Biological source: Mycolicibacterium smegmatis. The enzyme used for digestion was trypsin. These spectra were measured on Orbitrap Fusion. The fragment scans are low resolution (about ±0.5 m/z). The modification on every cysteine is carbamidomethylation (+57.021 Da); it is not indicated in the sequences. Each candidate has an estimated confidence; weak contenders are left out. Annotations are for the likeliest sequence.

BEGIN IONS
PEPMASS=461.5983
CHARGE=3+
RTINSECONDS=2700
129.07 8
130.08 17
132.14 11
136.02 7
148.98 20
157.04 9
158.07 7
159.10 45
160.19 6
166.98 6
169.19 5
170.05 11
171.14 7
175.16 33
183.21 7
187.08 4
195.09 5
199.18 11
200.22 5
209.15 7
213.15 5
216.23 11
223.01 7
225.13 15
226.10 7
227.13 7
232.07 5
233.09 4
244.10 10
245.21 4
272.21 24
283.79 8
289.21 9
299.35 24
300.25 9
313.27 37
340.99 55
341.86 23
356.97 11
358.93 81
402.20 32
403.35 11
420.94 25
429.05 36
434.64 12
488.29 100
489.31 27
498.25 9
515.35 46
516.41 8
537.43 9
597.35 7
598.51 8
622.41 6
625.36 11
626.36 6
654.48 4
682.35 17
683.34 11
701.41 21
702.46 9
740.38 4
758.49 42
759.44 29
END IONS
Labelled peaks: 488.29 (b4), 515.35 (y4), 159.10 (immonium W), 758.49 (y6), 313.27 (b5 2+), 175.16 (y1), 402.20 (y3), 489.31 (b4 M+1), 299.35 (y7 3+), 701.41 (y5), 682.35 (b6), 434.64 (b7 2+), 625.36 (b5), 403.35 (y3 M+1), 289.21 (y2), 702.46 (y5 M+1), 516.41 (y4 M+1), 129.07 (a1), 626.36 (b5 M+1)
Interpretation: RIFAHGWLLNR
Confidence in the match: 99%
Modified residues: none; Calculated monoisotopic mass: 1381.7731 Da; Share of listed intensity explained: 46%; Bond coverage: 7 of 10; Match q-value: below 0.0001; From protein: Methionine--tRNA ligase (metG, I7FSA8); Position in protein: 288-298; Protein's organism: Mycolicibacterium smegmatis; Order not fixed by the main ion series: R1-A4